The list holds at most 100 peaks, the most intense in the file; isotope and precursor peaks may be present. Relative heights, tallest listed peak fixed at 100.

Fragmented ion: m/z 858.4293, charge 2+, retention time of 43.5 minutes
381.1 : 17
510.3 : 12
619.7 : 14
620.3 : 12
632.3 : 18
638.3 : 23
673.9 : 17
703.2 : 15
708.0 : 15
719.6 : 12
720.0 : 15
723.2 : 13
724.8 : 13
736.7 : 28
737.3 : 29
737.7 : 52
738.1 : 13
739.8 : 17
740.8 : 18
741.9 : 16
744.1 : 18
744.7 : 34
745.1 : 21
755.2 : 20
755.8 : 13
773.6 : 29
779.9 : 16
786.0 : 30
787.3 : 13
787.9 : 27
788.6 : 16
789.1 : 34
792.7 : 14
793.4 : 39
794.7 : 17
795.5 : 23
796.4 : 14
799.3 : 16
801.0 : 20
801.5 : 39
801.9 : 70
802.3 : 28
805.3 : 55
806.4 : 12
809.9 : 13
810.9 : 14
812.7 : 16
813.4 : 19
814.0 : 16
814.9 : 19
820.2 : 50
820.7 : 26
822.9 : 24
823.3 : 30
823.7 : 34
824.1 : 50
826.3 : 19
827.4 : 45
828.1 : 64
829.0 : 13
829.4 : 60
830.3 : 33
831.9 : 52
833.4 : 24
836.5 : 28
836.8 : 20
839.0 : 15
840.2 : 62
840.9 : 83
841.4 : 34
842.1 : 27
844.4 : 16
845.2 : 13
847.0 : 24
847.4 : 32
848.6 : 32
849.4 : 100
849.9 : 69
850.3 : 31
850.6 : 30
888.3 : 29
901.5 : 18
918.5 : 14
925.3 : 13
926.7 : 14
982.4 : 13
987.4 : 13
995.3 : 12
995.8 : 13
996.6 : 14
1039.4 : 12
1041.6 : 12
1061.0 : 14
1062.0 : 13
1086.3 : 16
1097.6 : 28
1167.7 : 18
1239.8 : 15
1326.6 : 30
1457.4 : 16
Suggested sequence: DKFSAATEEVKESFK
Match probability: 0.99
Molecular formula: C76H118N18O27
Precursor mass error: +1.6 ppm
Explained intensity: 9%
Order not shown by the fragments: K2-A6, S13-K15
Peak annotations: 381.1 = y3 | 510.3 = y4 | 620.3 = b6 | 638.3 = y5 | 703.2 = b7-H2O | 737.3 = y6 | 801.0 = y14++ | 849.4 = prec-H2O++ | 995.3 = y8

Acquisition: The sample was taken from Arabidopsis thaliana. Sample details: strain: Col-0; material: seedlings; time: 12 days growth; extract: Strep-Tactin affinity purification of TST-AGO1 complexes. Peptides were generated by digestion with trypsin. The measurements used Orbitrap Fusion as the mass spectrometer and CID for fragmentation. Fragments were measured at unit resolution, so match them within 0.5 m/z.